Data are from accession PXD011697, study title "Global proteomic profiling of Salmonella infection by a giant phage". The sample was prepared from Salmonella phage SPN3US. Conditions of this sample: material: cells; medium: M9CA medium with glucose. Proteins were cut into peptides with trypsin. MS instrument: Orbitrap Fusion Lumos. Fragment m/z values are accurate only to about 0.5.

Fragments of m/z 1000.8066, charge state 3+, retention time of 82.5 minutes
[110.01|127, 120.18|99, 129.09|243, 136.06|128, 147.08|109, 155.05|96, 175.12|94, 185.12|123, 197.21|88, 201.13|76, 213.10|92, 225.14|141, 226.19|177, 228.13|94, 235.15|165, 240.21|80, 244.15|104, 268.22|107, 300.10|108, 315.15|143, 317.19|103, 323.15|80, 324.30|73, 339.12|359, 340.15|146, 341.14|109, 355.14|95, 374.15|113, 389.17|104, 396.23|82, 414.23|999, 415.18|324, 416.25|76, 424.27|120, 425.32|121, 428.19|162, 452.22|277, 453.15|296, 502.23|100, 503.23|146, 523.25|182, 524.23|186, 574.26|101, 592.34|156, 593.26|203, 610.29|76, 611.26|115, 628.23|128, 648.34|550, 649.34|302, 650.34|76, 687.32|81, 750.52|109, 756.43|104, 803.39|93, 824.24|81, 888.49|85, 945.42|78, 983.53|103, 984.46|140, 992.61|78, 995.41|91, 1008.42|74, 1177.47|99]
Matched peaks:
mz,ion
147.08,y1+
317.19,y3+
414.23,y4+
648.34,y6+
983.53,y9+
226.19,b2+
428.19,b4+
803.39,b7+
750.52,b12++
824.24,b13++
888.49,b14++
945.42,b15++
1177.47,b19++
129.09,y1-H2O+
300.10,y3-NH3+
396.23,y4-H2O+
323.15,b3-H2O+
523.25,b5-H2O+
524.23,b5-NH3+
110.01,immonium H
120.18,immonium F
136.06,immonium Y
415.18,y4+ 13C
649.34,y6+ 13C
Best candidate: KPDSLFDYRFDDFEIEGYDPHPGIK
ID confidence: 99%
Modified residues: none
Chemical formula: C139H194N32O43
Precursor mass error: +0.1 ppm
Explained intensity: 48%
Backbone bonds with an ion: 12 of 24
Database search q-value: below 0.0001
Precursor neutral mass: 2999.398 Da
Order not shown by the fragments: K1-P2, D3-S4, L5-D7, Y8-D12, G17-D19, P20-H21, G23-I24